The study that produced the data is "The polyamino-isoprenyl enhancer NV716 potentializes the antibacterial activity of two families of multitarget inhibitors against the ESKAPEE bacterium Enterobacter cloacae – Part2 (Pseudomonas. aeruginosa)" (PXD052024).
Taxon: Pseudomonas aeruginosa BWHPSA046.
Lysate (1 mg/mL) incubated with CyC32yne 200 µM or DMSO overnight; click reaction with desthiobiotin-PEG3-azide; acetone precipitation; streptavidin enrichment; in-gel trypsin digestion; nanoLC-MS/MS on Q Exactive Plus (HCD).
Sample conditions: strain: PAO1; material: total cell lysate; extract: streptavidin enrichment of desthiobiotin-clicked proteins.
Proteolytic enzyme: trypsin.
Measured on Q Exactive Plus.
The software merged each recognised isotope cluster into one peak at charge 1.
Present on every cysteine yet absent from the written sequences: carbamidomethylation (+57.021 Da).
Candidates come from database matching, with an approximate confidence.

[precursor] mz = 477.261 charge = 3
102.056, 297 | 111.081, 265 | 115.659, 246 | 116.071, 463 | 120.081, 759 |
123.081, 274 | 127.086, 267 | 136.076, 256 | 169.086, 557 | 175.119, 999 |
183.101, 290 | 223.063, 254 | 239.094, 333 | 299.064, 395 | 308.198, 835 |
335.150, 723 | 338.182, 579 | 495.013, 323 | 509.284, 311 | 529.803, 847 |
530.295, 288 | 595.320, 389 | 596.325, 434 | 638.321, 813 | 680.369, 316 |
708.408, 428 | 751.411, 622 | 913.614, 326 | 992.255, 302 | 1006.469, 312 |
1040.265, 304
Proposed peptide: EELPPLLEK[+43.0058]YR
Probability correct: 90%
Modified residues: carbamylation on K9
Formula: C65H104N16O20
Monoisotopic mass: 1428.7613 Da
Cleavages seen: 6 of 10
Measured neutral mass: 1428.761 Da
Stretches of unproven order: E1-L3, P4-L6
Peak identities: 175.12 (y1), 529.80 (y8^2+), 308.20 (int LPP), 638.32 (y4), 751.41 (y5), 338.18 (y2), 509.28 (y3), 102.06 (a1), 136.08 (Y immonium)